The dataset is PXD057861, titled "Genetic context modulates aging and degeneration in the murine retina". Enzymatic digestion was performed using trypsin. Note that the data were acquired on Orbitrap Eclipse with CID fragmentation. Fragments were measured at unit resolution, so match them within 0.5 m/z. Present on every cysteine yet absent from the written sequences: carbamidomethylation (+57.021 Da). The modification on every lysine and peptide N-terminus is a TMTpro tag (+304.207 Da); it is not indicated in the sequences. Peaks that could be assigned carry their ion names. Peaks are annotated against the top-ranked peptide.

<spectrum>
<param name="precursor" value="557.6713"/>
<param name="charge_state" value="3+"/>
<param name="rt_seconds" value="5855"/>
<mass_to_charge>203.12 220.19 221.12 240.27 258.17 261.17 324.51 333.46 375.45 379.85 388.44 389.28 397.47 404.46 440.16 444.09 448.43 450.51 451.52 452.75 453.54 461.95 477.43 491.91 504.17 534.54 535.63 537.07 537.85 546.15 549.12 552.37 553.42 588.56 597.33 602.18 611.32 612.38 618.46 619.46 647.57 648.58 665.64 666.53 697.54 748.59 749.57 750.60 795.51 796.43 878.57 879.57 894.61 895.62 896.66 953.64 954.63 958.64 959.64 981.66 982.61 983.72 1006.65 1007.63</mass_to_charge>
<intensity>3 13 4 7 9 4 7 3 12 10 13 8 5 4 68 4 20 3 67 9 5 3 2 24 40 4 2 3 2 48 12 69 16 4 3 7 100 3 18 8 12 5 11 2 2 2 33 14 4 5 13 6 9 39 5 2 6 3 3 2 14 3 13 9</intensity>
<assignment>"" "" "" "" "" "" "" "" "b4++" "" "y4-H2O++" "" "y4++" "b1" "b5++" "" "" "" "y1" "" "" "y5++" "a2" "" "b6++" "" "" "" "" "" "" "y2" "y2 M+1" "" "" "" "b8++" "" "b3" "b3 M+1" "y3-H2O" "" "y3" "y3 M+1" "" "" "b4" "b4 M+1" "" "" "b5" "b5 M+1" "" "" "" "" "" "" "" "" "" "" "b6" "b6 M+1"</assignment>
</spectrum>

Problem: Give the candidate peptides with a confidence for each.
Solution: VTLMEQLTK (99%)

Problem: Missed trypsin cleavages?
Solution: Missed cleavages: none.

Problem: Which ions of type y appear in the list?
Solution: y1, y2, y3, y4 and y5.

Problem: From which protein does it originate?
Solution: Glucose 1,6-bisphosphate synthase (Pgm2l1, Q8CAA7), residues 468 to 476.